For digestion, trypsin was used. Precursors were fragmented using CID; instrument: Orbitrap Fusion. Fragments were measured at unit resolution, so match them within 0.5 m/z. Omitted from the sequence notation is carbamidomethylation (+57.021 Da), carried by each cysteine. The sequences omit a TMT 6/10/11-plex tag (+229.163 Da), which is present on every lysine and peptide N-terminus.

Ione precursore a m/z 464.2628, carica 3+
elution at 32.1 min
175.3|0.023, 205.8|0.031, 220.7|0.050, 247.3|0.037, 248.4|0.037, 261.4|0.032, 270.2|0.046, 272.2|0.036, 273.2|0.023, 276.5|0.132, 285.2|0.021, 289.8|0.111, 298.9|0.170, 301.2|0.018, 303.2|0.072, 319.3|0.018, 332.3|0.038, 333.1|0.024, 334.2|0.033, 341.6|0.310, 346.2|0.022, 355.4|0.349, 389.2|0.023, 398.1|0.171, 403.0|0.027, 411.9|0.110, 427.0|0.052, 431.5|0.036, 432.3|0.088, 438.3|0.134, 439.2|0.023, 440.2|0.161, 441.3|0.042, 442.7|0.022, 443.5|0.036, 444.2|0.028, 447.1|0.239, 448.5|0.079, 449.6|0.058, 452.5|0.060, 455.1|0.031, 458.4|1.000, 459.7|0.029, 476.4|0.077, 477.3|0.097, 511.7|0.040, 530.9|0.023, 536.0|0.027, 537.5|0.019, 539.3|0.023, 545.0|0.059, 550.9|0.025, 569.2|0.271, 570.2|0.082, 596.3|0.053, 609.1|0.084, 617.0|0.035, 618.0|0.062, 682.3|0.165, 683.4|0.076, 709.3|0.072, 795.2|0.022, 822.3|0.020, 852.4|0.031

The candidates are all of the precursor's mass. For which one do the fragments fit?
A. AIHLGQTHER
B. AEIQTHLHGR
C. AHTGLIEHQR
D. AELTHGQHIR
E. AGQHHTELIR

Answer C: AHTGLIEHQR. Counting the matched b and y ions gives 8 for A, 5 for B, 26 for C, 3 for D and 4 for E.

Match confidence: almost certain
What each peak is: 303.2 [y2]; 440.2 [y3]; 569.2 [y4]; 682.3 [y5]; 341.6 [y5(2+)]; 398.1 [y6(2+)]; 852.4 [y7]; 477.3 [y8(2+)]; 301.2 [b1]; 438.3 [b2]; 539.3 [b3]; 596.3 [b4]; 298.9 [b4(2+)]; 355.4 [b5(2+)]; 411.9 [b6(2+)]; 476.4 [b7(2+)]; 609.1 [b9(2+)]; 289.8 [b4-18(2+)]; 458.4 [precursor-18(3+)]; 439.2 [b2 iso1]; 441.3 [y3 iso1]; 570.2 [y4 iso1]; 683.4 [y5 iso1]